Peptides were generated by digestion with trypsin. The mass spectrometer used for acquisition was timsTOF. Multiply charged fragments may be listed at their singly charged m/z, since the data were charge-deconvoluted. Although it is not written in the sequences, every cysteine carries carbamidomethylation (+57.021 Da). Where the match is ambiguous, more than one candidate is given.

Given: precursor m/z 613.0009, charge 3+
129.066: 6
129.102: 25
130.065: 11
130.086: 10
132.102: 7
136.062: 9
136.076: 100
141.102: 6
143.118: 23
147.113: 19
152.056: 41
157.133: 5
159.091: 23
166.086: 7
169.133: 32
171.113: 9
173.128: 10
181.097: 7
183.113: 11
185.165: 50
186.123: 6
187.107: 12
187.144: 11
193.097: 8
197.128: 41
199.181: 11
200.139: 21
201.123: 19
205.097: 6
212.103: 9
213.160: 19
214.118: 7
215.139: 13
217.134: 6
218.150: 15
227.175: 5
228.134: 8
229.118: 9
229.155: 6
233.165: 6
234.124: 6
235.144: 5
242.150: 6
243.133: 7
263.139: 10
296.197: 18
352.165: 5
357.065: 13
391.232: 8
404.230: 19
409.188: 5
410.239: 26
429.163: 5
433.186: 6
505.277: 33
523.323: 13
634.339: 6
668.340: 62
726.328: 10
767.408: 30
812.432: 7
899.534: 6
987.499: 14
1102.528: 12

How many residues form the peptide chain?
It contains 16 residues.

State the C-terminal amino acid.
K = lysine.

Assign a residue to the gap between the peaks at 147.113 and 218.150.
For a gap of 71.037, the match is alanine (A), with residue mass 71.037.

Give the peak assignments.
imm. Y 136.076; y5 668.340; a2 185.165; int. PV 197.128; y4 505.277; int. PV-CO 169.133; y6 767.408; int. PVVN 410.239; y1-H2O 129.102; imm. W 159.091; y2-H2O 200.139; y3 404.230; y1 147.113; b2 213.160; y2-NH3 201.123; int. PVV 296.197; y2 218.150; y8 987.499; int. PVVNI 523.323; y9 1102.528; int. YV 263.139; y1-NH3 130.086; int. ID 229.118; int. NI 228.134; int. VN 214.118; int. VN-CO 186.123; int. YV-CO 235.144

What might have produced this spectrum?
1. VLPVVNIDGYVYTWAK [99%]

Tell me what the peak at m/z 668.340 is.
m/z 668.340, ion y5, the last 5 residues (YTWAK), charge 1+.

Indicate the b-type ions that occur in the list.
b2.

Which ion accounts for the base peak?
m/z 136.076, ion imm. Y, the immonium ion of tyrosine.

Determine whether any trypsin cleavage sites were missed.
Zero.